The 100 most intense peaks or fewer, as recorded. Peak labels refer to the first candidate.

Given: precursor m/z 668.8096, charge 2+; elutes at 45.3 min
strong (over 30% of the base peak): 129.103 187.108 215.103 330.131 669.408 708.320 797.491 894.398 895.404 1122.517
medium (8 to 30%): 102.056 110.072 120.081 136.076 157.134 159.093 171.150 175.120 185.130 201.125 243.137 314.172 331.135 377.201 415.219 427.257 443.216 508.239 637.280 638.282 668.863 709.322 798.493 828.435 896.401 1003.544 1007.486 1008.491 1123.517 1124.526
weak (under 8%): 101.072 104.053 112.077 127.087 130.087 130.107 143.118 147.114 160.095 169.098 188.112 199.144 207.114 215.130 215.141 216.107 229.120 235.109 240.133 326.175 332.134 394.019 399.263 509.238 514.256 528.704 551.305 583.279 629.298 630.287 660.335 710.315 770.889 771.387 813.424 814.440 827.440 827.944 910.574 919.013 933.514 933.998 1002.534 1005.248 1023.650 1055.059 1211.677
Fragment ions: y1 = 175.120, y3 = 377.201, y4 = 508.239, y5 = 637.280, y6 = 708.320, y7 = 894.398, y8 = 1007.486, y9 = 1122.517, b2 = 215.103, b3 = 330.131, b4 = 443.216, b5 = 629.298, a2 = 187.108, a4 = 415.219, internal DI-CO = 201.125, internal DI = 229.120, immonium E = 102.056, immonium M = 104.053, immonium W = 159.093, immonium W iso1 = 160.095, a2 iso1 = 188.112, b2 iso1 = 216.107, b3 iso1 = 331.135, b3 iso2 = 332.134, y4 iso1 = 509.238, y5 iso1 = 638.282, y6 iso1 = 709.322, y7 iso1 = 895.404, y7 iso2 = 896.401, y8 iso1 = 1008.491, y9 iso1 = 1123.517, y9 iso2 = 1124.526
Plausible peptides:
1) DVDIWAEMMAR - secure
Modifications: none
Precursor error: +7.1 ppm
Share of listed intensity explained: 59%
Precursor neutral mass: 1335.605 Da

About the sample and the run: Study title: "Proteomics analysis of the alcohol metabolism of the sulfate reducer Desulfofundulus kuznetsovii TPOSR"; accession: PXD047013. The sample material stems from Desulfofundulus sp. TPOSR. Sample details: strain: TPOSR (DSM 110707); genome: GCF_011393055.1; material: cells; treatment: lactate (20 mM) as electron donor; time: mid-exponential phase. The peptides result from digestion with trypsin. Tandem mass spectra were obtained on Orbitrap Exploris 480 by means of HCD fragmentation.